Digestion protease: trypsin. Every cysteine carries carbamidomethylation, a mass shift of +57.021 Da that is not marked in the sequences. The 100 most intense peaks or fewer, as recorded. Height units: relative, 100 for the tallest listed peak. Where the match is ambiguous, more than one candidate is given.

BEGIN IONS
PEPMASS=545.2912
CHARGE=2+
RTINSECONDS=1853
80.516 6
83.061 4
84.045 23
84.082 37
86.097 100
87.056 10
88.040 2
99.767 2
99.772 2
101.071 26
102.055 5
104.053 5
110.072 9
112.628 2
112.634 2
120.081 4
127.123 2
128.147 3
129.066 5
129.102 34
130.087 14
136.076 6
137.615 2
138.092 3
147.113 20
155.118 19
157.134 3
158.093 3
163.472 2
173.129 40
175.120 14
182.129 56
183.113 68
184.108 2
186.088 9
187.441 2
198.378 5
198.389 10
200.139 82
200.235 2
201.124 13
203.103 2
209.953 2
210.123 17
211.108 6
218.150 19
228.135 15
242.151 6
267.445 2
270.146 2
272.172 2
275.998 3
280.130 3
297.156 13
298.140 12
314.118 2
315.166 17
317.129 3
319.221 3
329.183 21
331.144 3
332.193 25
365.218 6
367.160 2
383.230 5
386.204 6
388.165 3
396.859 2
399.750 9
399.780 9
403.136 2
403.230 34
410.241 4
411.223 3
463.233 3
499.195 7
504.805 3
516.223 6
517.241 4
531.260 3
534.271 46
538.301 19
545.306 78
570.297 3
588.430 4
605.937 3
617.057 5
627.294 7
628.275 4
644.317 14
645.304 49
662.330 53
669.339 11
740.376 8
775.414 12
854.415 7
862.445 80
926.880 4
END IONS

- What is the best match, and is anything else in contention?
  QVSIQMANAK, confident, 99%

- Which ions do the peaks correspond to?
  86.10 immonium L/I | 200.14 a2 | 862.45 y8 | 662.33 y6 | 645.30 y6-NH3 | 534.27 y5 | 84.08 immonium K-NH3 | 129.10 y1-H2O | 403.23 y4 | 101.07 a1 | 332.19 y3 | 84.05 immonium Q-NH3 | 329.18 SIQ internal | 147.11 y1 | 218.15 y2 | 538.30 b5-H2O | 210.12 b2-H2O | 315.17 b3 | 228.14 b2 | 130.09 y1-NH3 | 201.12 y2-NH3 | 297.16 b3-H2O | 298.14 b3-NH3 | 775.41 y7 | 669.34 b6-H2O | 87.06 immonium N | 186.09 AN internal | 740.38 b7-H2O | 854.42 b8-H2O | 211.11 b2-NH3 | 242.15 IQ internal | 386.20 y4-NH3 | 104.05 immonium M | 410.24 b4-H2O | 517.24 y5-NH3 | 317.13 MAN internal | 388.17 MANA internal | 331.14 QMA internal | 411.22 b4-NH3 | 158.09 AN-CO internal

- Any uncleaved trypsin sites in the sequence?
  The peptide contains none.

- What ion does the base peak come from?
  The annotation at m/z 86.097 is immonium L/I, which stands for the immonium ion of leucine or isoleucine.

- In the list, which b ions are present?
  b2 and b3.